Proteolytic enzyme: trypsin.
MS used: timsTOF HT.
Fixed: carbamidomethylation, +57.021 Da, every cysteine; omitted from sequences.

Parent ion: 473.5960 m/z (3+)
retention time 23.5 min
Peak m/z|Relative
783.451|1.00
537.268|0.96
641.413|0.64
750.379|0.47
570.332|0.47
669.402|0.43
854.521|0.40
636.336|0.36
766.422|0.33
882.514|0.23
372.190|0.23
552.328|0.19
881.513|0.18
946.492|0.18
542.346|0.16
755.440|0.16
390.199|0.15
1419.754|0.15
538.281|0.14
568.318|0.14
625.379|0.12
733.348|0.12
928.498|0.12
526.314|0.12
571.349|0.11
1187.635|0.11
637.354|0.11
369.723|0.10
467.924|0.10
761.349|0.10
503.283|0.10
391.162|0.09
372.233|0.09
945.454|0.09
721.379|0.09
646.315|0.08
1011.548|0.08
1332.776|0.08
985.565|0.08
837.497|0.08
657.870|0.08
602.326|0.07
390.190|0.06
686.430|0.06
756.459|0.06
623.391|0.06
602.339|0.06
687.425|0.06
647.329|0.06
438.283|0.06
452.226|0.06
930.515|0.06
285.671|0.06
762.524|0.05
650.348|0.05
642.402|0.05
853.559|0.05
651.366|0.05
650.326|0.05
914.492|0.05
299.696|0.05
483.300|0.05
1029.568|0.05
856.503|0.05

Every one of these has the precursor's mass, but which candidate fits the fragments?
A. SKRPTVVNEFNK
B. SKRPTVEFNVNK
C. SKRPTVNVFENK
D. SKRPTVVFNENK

Select C (SKRPTVNVFENK).

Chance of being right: 99%
Fragment matches: {"b5++": 285.671, "y3-H2O": 372.190, "b3": 372.233, "y3": 390.199, "int(FEN)": 391.162, "precursor-NH3+++": 467.924, "int(KRPT)": 483.300, "y4": 537.268, "b5-H2O": 552.328, "b5": 570.332, "y10++": 602.326, "y5": 636.336, "y11-NH3++": 657.870, "b6": 669.402, "y6-NH3": 733.348, "y6": 750.379, "b7-NH3": 766.422, "b7": 783.451, "a8": 854.521, "b8": 882.514, "b9": 1029.568}